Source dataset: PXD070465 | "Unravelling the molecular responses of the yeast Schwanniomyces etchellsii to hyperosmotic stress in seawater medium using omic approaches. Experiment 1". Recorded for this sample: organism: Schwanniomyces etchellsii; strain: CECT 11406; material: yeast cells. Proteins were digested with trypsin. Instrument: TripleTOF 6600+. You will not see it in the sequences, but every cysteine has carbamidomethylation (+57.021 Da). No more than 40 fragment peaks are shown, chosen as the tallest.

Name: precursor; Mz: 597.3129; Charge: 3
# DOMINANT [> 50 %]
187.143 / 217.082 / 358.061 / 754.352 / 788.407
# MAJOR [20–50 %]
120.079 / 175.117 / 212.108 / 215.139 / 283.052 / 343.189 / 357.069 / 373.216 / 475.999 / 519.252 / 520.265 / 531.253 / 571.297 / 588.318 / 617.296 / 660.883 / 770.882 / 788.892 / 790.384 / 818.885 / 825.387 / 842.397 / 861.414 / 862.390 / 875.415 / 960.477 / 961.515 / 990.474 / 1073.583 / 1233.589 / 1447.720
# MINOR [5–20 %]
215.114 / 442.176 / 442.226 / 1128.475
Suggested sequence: TLQTLCIVASDHYLR (confidence 99%)
PTMs: only the fixed ones
Calculated monoisotopic mass: 1788.9193 Da
Backbone bonds with an ion: 8 of 14
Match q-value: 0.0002
Observed mass: 1788.917 Da
Residues whose order the peaks leave open: T1-L2, T4-L5, C6-I7, S10-D11, H12-L14
Fragment ions: 175.117 -> y1 | 588.318 -> y4 | 790.384 -> y6 | 861.414 -> y7 | 960.477 -> y8 | 1233.589 -> y10 | 617.296 -> y10²⁺ | 1447.720 -> y12 | 215.139 -> b2 | 343.189 -> b3 | 571.297 -> y4-NH3 | 187.143 -> a2